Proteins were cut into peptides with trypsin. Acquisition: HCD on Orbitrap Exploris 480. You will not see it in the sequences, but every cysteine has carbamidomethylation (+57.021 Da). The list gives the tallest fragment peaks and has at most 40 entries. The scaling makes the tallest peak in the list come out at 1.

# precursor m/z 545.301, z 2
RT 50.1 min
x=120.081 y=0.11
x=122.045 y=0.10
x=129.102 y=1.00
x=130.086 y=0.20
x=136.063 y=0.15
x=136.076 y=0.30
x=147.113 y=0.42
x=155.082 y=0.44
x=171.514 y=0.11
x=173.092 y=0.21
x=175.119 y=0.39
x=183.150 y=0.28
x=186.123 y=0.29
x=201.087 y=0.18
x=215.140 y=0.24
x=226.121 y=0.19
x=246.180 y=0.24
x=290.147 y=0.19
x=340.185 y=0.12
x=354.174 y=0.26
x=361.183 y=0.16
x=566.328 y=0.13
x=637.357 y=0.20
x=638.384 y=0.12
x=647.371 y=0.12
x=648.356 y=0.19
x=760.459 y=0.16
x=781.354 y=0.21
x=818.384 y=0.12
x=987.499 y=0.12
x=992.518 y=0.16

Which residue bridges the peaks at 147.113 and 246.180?
Measured gap 99.067 versus residue mass 99.068: a match to valine (V).

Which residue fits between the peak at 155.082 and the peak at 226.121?
The gap comes to 71.039. The residue that fits is alanine (A), residue mass 71.037.

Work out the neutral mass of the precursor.
In daltons, 1088.587, from (m/z − 1.00728) × 2.

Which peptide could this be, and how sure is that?
* PGAQVIYDVK	confident

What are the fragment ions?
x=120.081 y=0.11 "unassigned"
x=122.045 y=0.10 "unassigned"
x=129.102 y=1.00 "y1-H2O"
x=130.086 y=0.20 "y1-NH3"
x=136.063 y=0.15 "unassigned"
x=136.076 y=0.30 "imm. Y"
x=147.113 y=0.42 "y1"
x=155.082 y=0.44 "b2"
x=171.514 y=0.11 "unassigned"
x=173.092 y=0.21 "unassigned"
x=175.119 y=0.39 "unassigned"
x=183.150 y=0.28 "unassigned"
x=186.123 y=0.29 "unassigned"
x=201.087 y=0.18 "unassigned"
x=215.140 y=0.24 "unassigned"
x=226.121 y=0.19 "b3"
x=246.180 y=0.24 "y2"
x=290.147 y=0.19 "unassigned"
x=340.185 y=0.12 "unassigned"
x=354.174 y=0.26 "b4"
x=361.183 y=0.16 "unassigned"
x=566.328 y=0.13 "b6"
x=637.357 y=0.20 "y5"
x=638.384 y=0.12 "unassigned"
x=647.371 y=0.12 "unassigned"
x=648.356 y=0.19 "unassigned"
x=760.459 y=0.16 "unassigned"
x=781.354 y=0.21 "unassigned"
x=818.384 y=0.12 "unassigned"
x=987.499 y=0.12 "unassigned"
x=992.518 y=0.16 "unassigned"

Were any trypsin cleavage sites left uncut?
No missed sites.

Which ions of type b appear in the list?
b2, b3, b4 and b6.

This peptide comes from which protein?
Phosphomannomutase (cpsG, Q1LJT7), residues 274 to 283.